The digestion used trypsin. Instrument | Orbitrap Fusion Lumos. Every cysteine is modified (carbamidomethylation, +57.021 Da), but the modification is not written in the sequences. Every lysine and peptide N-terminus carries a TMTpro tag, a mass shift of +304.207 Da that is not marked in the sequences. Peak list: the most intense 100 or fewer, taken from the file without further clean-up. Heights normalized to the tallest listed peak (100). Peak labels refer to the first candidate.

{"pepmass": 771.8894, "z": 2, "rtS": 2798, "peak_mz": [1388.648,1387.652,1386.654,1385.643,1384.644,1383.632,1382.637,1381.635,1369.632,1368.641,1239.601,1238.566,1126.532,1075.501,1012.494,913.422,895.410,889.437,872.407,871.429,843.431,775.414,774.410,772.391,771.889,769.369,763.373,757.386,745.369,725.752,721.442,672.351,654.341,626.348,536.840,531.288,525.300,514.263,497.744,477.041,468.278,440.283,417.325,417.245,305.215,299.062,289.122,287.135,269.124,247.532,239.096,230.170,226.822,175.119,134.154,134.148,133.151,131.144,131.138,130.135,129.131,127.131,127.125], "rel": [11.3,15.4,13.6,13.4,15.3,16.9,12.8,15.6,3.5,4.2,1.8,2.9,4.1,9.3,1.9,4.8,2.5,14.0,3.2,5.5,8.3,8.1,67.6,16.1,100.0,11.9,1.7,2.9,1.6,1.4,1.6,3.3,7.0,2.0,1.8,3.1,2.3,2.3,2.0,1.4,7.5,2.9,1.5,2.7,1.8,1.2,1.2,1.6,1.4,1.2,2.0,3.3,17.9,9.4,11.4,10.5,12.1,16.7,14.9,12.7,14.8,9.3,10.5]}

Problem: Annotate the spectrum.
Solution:
tag reporter: 127.13
tag reporter: 127.13
tag reporter: 129.13
tag reporter: 130.14
tag reporter: 131.14
tag reporter: 131.14
tag reporter: 133.15
tag reporter: 134.15
tag reporter: 134.15
y1: 175.12
y2-NH3: 287.14
whole tag: 305.22
y3: 417.25
a1: 440.28
b1: 468.28
y4-NH3: 514.26
b2: 525.30
y4: 531.29
a3: 626.35
b3: 654.34
y7-NH3: 757.39
prec-NH3^2: 763.37
b4: 769.37
prec^2: 771.89
prec^2 13C: 772.39
y7: 774.41
y7 13C: 775.41
y8-H2O: 871.43
y8-NH3: 872.41
y8: 889.44
b6-H2O: 895.41
b6: 913.42
b7: 1012.49
y10: 1075.50
b8: 1126.53

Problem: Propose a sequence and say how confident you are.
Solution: YGEN(deam)GSVNLER (prob. 99%)